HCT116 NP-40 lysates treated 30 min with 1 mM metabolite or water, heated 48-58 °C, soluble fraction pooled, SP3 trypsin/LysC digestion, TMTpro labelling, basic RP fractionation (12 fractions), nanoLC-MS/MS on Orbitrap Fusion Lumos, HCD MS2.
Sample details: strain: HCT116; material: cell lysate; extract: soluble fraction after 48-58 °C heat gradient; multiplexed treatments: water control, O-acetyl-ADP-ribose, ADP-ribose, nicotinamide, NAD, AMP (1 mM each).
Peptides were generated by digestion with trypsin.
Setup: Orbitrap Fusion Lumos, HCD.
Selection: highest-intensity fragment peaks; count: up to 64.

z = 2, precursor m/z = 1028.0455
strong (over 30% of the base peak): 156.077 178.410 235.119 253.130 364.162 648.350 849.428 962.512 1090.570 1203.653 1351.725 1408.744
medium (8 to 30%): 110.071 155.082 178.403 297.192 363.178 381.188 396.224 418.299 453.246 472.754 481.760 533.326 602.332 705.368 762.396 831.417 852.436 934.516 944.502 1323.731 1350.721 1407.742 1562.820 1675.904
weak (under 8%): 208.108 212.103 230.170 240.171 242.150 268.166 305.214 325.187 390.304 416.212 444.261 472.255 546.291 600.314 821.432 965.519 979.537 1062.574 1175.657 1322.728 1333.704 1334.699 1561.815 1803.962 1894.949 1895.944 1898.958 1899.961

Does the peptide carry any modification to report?
Yes, the peptide has a TMTpro tag on the N-terminus.

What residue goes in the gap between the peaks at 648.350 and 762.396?
The two peaks differ by 114.046; this matches asparagine (N), residue mass 114.043.

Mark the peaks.
110.071: immonium H
155.082: GP internal
156.077: y1
212.103: GPG internal
235.119: y2-H2O
242.150: IQ internal
253.130: y2
268.166: PGI internal
305.214: cleaved tag
325.187: GPGI internal
363.178: y3-H2O
364.162: y3-NH3
381.188: y3
390.304: a1
396.224: PGIQ internal
418.299: b1
533.326: b2
648.350: b3
705.368: y7
762.396: b4
821.432: a5
831.417: b5-H2O
849.428: b5
852.436: y8
934.516: a6
944.502: b6-H2O
962.512: b6
965.519: y9
1062.574: a7
1090.570: b7
1175.657: a8
1203.653: b8
1322.728: a9
1323.731: a9 13C
1333.704: b9-NH3
1334.699: b9-NH3 13C
1350.721: b9
1351.725: b9 13C
1407.742: b10
1408.744: b10 13C
1561.815: b12
1562.820: b12 13C

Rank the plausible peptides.
(+304.21)-LDDNSIQLFGPGIQPH, probability 99%

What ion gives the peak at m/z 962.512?
The ion observed at m/z 962.512 is b6. It represents the first 6 residues (LDDNSI), charge 1+.